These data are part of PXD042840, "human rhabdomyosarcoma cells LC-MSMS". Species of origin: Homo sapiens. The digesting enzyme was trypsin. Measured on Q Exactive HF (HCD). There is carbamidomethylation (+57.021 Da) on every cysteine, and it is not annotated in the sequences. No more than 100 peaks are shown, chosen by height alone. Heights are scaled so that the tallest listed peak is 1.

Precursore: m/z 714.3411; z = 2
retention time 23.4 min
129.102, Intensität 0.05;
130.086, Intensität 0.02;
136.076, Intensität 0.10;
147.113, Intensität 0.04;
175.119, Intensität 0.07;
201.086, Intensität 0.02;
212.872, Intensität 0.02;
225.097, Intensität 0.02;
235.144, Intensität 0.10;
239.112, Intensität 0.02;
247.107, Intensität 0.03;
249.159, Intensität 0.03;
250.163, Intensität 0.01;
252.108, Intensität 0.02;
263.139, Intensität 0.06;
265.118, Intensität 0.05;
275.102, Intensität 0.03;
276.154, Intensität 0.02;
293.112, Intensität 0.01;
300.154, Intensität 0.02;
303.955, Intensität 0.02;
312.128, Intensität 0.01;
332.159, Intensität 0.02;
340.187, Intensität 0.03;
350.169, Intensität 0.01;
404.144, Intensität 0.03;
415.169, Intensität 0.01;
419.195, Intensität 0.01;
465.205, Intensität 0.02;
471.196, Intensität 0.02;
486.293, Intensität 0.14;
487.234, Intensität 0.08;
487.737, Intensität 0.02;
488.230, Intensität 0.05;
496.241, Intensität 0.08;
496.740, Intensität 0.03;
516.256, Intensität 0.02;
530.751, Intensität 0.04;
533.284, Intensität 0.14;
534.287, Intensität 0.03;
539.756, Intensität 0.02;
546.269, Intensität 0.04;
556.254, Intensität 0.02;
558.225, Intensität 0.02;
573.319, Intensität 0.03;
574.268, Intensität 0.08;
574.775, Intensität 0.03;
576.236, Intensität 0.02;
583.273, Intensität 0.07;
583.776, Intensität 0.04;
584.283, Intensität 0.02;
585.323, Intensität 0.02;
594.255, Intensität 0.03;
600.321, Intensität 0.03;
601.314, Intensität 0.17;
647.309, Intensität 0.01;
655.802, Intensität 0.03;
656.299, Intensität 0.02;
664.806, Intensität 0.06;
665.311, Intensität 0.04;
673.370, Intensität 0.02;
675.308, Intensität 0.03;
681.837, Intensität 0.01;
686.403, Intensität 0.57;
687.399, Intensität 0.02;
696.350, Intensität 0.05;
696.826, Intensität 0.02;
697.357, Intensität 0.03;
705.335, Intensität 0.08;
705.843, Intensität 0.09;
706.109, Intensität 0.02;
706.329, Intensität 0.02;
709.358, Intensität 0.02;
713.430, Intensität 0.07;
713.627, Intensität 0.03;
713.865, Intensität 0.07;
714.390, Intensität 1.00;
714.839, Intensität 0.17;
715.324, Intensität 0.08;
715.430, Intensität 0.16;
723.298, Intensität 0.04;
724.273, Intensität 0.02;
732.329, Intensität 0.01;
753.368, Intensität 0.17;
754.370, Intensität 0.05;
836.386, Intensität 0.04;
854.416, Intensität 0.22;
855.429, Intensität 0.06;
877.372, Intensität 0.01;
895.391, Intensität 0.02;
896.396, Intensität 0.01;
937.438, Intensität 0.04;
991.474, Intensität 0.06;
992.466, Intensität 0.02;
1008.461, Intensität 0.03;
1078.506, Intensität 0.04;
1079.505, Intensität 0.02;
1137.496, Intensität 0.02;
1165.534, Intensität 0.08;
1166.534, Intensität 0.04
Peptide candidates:
#1 VYSSHTGYPGGFR: near certain, 99%
Modified residues: none; Elemental formula: C65H90N18O19; Monoisotopic mass: 1426.6630 Da; Mass error: +3.3 ppm; Intensity explained: 38%; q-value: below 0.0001; Protein: Large ribosomal subunit protein uL13m (MRPL13, Q9BYD1); Position in protein: 76-88; Protein's organism: Homo sapiens; Measured neutral mass: 1426.668 Da
Peak annotations:
175.119: y1
533.284: y5
696.350: y6
753.368: y7
854.416: y8
991.474: y9
496.241: y9^2
1078.506: y10
539.756: y10^2
1165.534: y11
583.273: y11^2
664.806: y12^2
263.139: b2
350.169: b3
574.268: b5
675.308: b6
732.329: b7
895.391: b8
516.256: y5-NH3
487.234: y9-H2O^2
530.751: y10-H2O^2
655.802: y12-H2O^2
332.159: b3-H2O
419.195: b4-H2O
556.254: b5-H2O
235.144: a2
546.269: a5
705.335: precursor-H2O^2
225.097: SH internal
239.112: HT internal
312.128: SSH internal
136.076: immonium Y
487.737: y9-H2O^2 iso1
496.740: y9^2 iso1
534.287: y5 iso1
583.776: y11^2 iso1
584.283: y11^2 iso2
656.299: y12-H2O^2 iso1
665.311: y12^2 iso1
697.357: y6 iso1
754.370: y7 iso1
896.396: b8 iso1
1079.505: y10 iso1
1166.534: y11 iso1